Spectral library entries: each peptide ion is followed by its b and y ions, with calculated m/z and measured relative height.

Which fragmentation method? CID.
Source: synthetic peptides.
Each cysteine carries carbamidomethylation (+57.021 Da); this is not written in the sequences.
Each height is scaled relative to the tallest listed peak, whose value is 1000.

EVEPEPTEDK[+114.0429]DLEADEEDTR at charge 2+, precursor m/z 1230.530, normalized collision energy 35
[
- 391.194 : 30 (y3)
- 520.236 : 50 (y4)
- 584.256 : 20 (b5)
- 649.279 : 250 (y5)
- 764.306 : 190 (y6)
- 782.357 : 20 (b7)
- 835.343 : 370 (y7)
- 911.399 : 60 (b8)
- 938.906 : 1000 (y15^2)
- 964.385 : 250 (y8)
- 1003.427 : 10 (y16^2)
- 1026.426 : 60 (b9)
- 1035.437 : 20 (b17^2)
- 1051.953 : 770 (y17^2)
- 1077.469 : 260 (y9)
- 1116.475 : 70 (y18^2)
- 1192.496 : 190 (y10)
- 1268.564 : 90 (b10)
- 1383.591 : 50 (b11)
- 1434.634 : 220 (y11)
- 1496.675 : 40 (b12)
- 1549.661 : 160 (y12)
- 1625.718 : 60 (b13)
- 1678.704 : 80 (y13)
- 1696.755 : 30 (b14)
- 1779.751 : 20 (y14)
- 1811.782 : 40 (b15)
- 1876.804 : 270 (y15)
- 1940.824 : 10 (b16)
]

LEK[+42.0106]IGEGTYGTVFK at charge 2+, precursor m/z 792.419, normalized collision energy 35
[
- 294.181 : 60 (y2)
- 393.250 : 30 (y3)
- 413.239 : 510 (b3)
- 494.297 : 50 (y4)
- 526.324 : 190 (b4)
- 551.319 : 90 (y5)
- 583.345 : 50 (b5)
- 671.356 : 360 (y12^2)
- 712.388 : 120 (b6)
- 714.382 : 80 (y6)
- 735.877 : 20 (y13^2)
- 769.409 : 30 (b7)
- 815.430 : 60 (y7)
- 870.457 : 40 (b8)
- 872.451 : 330 (y8)
- 1001.494 : 140 (y9)
- 1033.520 : 40 (b9)
- 1058.515 : 1000 (y10)
- 1090.542 : 20 (b10)
- 1171.599 : 420 (y11)
- 1191.589 : 20 (b11)
- 1290.658 : 50 (b12)
- 1341.705 : 40 (y12)
- 1437.726 : 30 (b13)
]

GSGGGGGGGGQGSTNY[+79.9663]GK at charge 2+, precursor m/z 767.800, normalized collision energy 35
[
- 430.168 : 10 (b7)
- 447.164 : 110 (y3)
- 524.708 : 20 (y10^2)
- 544.211 : 30 (b9)
- 553.219 : 40 (y11^2)
- 561.207 : 70 (y4)
- 581.730 : 10 (y12^2)
- 601.232 : 50 (b10)
- 610.241 : 60 (y13^2)
- 638.751 : 80 (y14^2)
- 662.255 : 130 (y5)
- 667.262 : 100 (y15^2)
- 695.773 : 180 (y16^2)
- 729.291 : 160 (b11)
- 739.289 : 50 (y17^2)
- 749.287 : 1000 (y6)
- 786.312 : 20 (b12)
- 806.308 : 250 (y7)
- 873.345 : 50 (b13)
- 934.367 : 40 (y8)
- 974.392 : 80 (b14)
- 991.388 : 140 (y9)
- 1048.410 : 90 (y10)
- 1088.435 : 160 (b15)
- 1105.431 : 110 (y11)
- 1162.453 : 120 (y12)
- 1219.474 : 50 (y13)
- 1331.465 : 90 (b16)
- 1333.517 : 10 (y15)
- 1388.486 : 20 (b17)
]

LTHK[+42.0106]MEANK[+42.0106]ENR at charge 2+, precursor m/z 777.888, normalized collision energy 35
[
- 289.162 : 60 (y2)
- 352.198 : 50 (b3)
- 418.204 : 50 (y3)
- 522.303 : 170 (b4)
- 588.310 : 80 (y4)
- 602.293 : 40 (y9^2)
- 653.344 : 130 (b5)
- 670.822 : 1000 (y10^2)
- 702.353 : 160 (y5)
- 721.346 : 110 (y11^2)
- 773.390 : 70 (y6)
- 782.387 : 10 (b6)
- 853.424 : 110 (b7)
- 902.433 : 320 (y7)
- 967.467 : 60 (b8)
- 1033.473 : 560 (y8)
- 1137.572 : 80 (b9)
- 1203.579 : 280 (y9)
- 1266.615 : 90 (b10)
- 1340.638 : 20 (y10)
- 1380.658 : 30 (b11)
]

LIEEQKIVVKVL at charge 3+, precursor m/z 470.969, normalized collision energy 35
[
- 227.175 : 120 (b2)
- 231.170 : 10 (y2)
- 335.747 : 20 (y6^2)
- 359.265 : 10 (y3)
- 371.211 : 20 (b6^2)
- 399.794 : 10 (y7^2)
- 427.753 : 80 (b7^2)
- 458.334 : 80 (y4)
- 463.823 : 20 (y8^2)
- 485.261 : 10 (b4)
- 528.345 : 50 (y9^2)
- 557.402 : 130 (y5)
- 592.866 : 1000 (y10^2)
- 613.319 : 10 (b5)
- 640.403 : 30 (b11^2)
- 649.408 : 230 (y11^2)
- 670.486 : 20 (y6)
- 741.414 : 50 (b6)
- 854.498 : 20 (b7)
]

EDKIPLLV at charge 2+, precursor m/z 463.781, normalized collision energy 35
[
- 231.170 : 382 (y2)
- 245.077 : 29 (b2)
- 344.254 : 44 (y3)
- 348.700 : 44 (b6^2)
- 373.172 : 59 (b3)
- 399.260 : 15 (y7^2)
- 405.242 : 809 (b7^2)
- 441.307 : 1000 (y4)
- 486.256 : 147 (b4)
- 554.391 : 29 (y5)
- 682.486 : 59 (y6)
- 696.393 : 147 (b6)
- 809.477 : 353 (b7)
]